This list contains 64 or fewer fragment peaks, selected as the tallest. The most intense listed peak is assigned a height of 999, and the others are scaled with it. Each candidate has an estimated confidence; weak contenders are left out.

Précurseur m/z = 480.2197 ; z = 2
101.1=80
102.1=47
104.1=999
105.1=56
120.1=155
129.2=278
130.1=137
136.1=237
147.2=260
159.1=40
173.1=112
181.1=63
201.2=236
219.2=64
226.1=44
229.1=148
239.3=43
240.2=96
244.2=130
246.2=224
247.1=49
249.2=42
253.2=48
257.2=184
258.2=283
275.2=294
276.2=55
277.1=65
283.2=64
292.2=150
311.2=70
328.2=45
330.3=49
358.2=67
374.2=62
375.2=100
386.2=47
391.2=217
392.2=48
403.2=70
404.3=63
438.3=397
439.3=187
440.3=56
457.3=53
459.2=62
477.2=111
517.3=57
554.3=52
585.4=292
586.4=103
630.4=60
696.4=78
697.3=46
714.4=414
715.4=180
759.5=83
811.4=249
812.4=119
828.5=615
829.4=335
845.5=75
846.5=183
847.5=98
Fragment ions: 147.2 [y1]; 275.2 [y2]; 438.3 [y3]; 585.4 [y4]; 714.4 [y5]; 828.5 [y6]; 246.2 [b2]; 375.2 [b3]; 129.2 [y1-18]; 257.2 [y2-18]; 258.2 [y2-17]; 696.4 [y5-18]; 811.4 [y6-17]; 229.1 [b2-17]; 358.2 [b3-17]; 120.1 [imm. F]; 136.1 [imm. Y]; 586.4 [y4 isotope]; 715.4 [y5 isotope]; 812.4 [y6-17 isotope]; 829.4 [y6 isotope]
First choice: MNEFYQK - 0.99
Mods: none; Molecular formula: C43H62N10O13S; Calculated mass: 958.4219 Da; Precursor error: +3.1 ppm; Bond coverage: 6 of 6; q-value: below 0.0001; Protein's organism: Nitrosopumilus maritimus; Precursor neutral mass: 958.425 Da; Order not shown by the fragments: none

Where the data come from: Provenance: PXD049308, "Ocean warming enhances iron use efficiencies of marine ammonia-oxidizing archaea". Sample source (organism): Nitrosopumilus maritimus SCM1. Sample conditions: strain: SCM1; material: whole cells; medium: trace metal clean medium with 1 mM ammonia. Digestion was done with trypsin. Mass spectrometer used: Orbitrap Fusion. Expect fragment mass errors of up to 0.5 m/z.